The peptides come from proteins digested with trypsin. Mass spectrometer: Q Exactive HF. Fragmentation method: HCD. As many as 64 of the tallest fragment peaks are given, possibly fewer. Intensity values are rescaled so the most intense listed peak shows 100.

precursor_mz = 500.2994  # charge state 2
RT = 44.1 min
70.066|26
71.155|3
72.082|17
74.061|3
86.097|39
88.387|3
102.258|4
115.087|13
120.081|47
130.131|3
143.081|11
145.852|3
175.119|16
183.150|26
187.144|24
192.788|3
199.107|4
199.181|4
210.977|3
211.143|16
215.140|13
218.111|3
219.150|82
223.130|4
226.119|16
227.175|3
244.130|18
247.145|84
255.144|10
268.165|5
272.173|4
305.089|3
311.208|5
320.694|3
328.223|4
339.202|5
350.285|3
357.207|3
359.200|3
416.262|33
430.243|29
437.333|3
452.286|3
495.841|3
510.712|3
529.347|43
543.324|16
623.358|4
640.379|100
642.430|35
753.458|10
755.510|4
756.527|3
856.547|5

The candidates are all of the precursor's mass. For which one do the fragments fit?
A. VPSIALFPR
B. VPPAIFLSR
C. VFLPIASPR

C

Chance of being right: 90%
Peak assignments:
P immonium 70.066
V immonium 72.082
L/I immonium 86.097
F immonium 120.081
y1 175.119
internal LP-CO 183.150
internal LP 211.143
a2 219.150
b2 247.145
y2-NH3 255.144
y2 272.173
y6^2+ 320.694
y3 359.200
y4 430.243
y5 543.324
y6-NH3 623.358
y6 640.379
y7 753.458